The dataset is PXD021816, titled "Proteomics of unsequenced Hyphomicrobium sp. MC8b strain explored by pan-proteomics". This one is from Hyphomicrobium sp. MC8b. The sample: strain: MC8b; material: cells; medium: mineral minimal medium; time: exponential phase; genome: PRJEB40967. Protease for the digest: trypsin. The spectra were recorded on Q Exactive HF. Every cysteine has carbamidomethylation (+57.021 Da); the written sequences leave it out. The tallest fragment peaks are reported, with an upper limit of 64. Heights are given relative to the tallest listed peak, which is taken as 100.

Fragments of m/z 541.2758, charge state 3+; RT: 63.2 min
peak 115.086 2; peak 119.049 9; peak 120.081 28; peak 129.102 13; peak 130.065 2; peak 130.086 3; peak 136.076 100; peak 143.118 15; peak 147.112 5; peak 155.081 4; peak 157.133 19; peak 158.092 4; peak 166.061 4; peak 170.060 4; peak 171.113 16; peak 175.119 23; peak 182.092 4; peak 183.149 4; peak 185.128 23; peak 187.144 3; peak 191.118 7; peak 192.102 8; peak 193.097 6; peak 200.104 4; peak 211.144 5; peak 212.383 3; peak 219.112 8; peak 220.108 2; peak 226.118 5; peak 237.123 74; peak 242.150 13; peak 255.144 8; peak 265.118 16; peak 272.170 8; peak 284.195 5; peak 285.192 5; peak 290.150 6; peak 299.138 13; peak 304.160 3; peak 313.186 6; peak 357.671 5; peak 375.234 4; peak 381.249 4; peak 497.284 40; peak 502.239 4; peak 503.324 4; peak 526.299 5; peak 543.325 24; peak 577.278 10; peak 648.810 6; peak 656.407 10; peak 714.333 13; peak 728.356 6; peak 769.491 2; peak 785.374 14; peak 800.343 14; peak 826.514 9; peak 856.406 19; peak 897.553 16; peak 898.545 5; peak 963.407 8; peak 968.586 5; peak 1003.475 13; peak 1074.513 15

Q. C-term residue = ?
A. Arginine, written R.

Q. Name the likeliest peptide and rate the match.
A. TYIAVAFAAHCLER - 0.99

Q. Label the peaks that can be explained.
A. imm F (120.081); imm Y (136.076); internal AV-CO (143.118); internal IA-CO (157.133); y1-NH3 (158.092); internal AV (171.113); y1 (175.119); internal IA (185.128); internal AF-CO (191.118); internal AF (219.112); a2 (237.123); internal AVA (242.150); b2 (265.118); internal IAV (284.195); internal AFA (290.150); y2 (304.160); y5++ (357.671); y8++ (502.239); y4 (577.278); y5 (714.333); y6 (785.374); y7 (856.406); y8 (1003.475); y9 (1074.513)

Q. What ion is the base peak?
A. The m/z 136.076 peak is imm Y, meaning the immonium ion of tyrosine.

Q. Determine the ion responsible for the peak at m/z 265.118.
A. It is b2 at m/z 265.118: the first 2 residues (TY), charge 1+.

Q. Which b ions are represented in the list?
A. b2.